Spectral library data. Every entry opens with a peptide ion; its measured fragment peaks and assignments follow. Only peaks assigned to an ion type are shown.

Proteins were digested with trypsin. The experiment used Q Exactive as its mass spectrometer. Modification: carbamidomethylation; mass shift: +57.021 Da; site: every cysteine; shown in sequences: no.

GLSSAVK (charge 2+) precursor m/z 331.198
129.1027 16 y1-H2O
130.0863 14 y1-NH3
143.1181 100 a2
147.0766 2 int SS-CO
147.1128 26 y1
157.0608 12 int SS-H2O
159.0764 1 int SA
171.1130 9 b2
175.0713 3 int SS
228.0978 43 int SSA-H2O
228.1709 2 y2-H2O
240.1343 1 b3-H2O
246.1086 27 int SSA
246.1808 17 y2
258.1454 2 b3
317.1832 6 a4
317.2191 7 y3
327.1671 1 b4-H2O
345.1779 3 b4
404.2505 7 y4
473.2750 1 y5-H2O
491.2831 33 y5
Est. probability: 0.99

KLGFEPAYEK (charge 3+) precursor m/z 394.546
102.0556 100 immonium E
120.0815 88 immonium F
129.1025 74 y1-H2O
130.0868 32 y1-NH3
136.0760 69 immonium Y
141.1024 36 b3-H2O++
147.1132 42 y1
169.0975 48 int PA
207.1134 27 int AY-CO
235.1080 13 int AY
258.1454 37 y2-H2O
265.1189 15 int YE-CO
276.1568 24 y2
293.1140 12 int YE
299.2084 9 b3
332.1611 17 int PAY
418.2823 20 a4
439.2202 35 y3
446.2773 31 b4
461.2010 10 int EPAY
510.2567 30 y4
557.3063 10 b5-H2O
575.3155 22 b5
607.3129 50 y5
Est. probability: 0.98

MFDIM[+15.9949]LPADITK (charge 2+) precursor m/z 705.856
104.0536 65 immonium M
120.0811 58 immonium F
129.1026 44 y1-H2O
130.0866 12 y1-NH3
147.1131 20 y1
201.1231 27 int DI-CO
229.1180 12 int DI
233.1331 6 int IM[+15.9949]-CO
248.1602 23 y2
251.1214 87 a2
261.1271 15 int IM[+15.9949]
263.1032 8 int FD
279.1171 10 b2
284.1252 62 int PAD
361.2436 7 y3
376.1539 22 int DIM[+15.9949]
394.1437 51 b3
397.2094 44 int LPAD
476.2730 9 y4
626.3553 6 y6-H2O
644.3641 100 y6
757.4476 24 y7
Est. probability: 0.99